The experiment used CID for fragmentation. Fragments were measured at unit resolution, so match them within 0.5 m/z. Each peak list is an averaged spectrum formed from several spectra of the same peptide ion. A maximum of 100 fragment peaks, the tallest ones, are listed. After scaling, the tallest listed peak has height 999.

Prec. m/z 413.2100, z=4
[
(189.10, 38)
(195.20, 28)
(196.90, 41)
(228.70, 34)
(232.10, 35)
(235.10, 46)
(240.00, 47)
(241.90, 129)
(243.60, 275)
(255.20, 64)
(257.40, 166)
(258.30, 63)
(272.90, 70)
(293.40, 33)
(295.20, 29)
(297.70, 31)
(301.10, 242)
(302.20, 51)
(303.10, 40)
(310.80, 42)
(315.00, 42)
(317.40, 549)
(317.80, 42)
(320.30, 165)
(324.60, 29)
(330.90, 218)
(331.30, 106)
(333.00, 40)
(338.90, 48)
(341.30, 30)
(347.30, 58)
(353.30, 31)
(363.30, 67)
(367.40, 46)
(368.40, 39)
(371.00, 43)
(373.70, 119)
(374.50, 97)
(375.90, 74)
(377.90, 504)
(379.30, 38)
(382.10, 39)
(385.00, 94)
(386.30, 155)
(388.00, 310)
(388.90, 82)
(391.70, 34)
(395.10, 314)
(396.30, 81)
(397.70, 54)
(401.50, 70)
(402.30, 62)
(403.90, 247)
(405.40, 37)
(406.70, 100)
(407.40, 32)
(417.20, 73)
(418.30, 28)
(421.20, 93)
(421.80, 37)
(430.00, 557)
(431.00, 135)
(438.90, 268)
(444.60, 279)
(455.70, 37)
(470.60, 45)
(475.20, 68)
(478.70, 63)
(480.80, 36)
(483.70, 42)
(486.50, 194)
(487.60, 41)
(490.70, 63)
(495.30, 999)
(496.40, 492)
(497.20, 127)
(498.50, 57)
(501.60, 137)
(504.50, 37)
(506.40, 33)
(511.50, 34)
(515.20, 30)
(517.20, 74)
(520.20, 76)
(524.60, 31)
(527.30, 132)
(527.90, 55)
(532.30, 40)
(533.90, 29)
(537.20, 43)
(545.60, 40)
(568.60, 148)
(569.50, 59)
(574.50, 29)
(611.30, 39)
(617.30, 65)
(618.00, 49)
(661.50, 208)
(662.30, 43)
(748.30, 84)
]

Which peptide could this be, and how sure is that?
YRPPFIQHDTYGR
Chance of being right: 0.99
Next best: nothing close

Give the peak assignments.
y8++ = 495.30 | y7-H2O++ = 430.00 | y3 = 395.10 | b6++ = 388.00 | y11+++ = 444.60 | y7++ = 438.90 | y8+++ = 330.90 | b5 = 661.50 | b2 = 320.30 | b5++ = 331.30 | y6 = 748.30 | y3 iso1 = 396.30 | y5 = 611.30